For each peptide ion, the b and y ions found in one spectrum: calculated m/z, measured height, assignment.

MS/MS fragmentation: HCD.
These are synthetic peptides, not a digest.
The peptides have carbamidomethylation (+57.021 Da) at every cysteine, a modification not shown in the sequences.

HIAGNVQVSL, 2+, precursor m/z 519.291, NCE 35
110.0706 90 H immonium
132.1019 200 y1
219.1339 539 y2
247.1295 10 b5^2
251.1503 220 b2
296.6637 210 b6^2
318.2024 30 y3
322.1874 60 b3
360.6930 30 b7^2
379.2088 80 b4
410.2272 20 b8^2
493.2518 999 b5
592.3202 529 b6
720.3787 579 b7
819.4471 100 b8
906.4792 10 b9

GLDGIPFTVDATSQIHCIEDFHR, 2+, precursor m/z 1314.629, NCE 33
171.1128 306 b2
175.1190 999 y1
286.1397 578 b3
343.1612 766 b4
976.4305 490 y7

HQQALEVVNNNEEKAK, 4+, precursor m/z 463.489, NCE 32
147.1128 120 y1
197.5953 100 b3^2
218.1499 100 y2
233.1139 110 b4^2
240.1292 40 y6^3
266.1248 180 b2
289.6559 20 b5^2
346.2449 70 y3
354.1772 10 b6^2
394.1833 440 b3
416.7116 50 y7^2
465.2205 999 b4
473.7331 280 y8^2
475.2875 70 y4
523.2673 290 y9^2
572.8015 160 y10^2
578.3045 230 b5
604.3301 70 y5
637.3228 140 y11^2
693.8648 30 y12^2
707.3471 180 b6
718.3730 110 y6
806.4155 40 b7
832.4159 150 y7
946.4589 280 y8
1045.5272 120 y9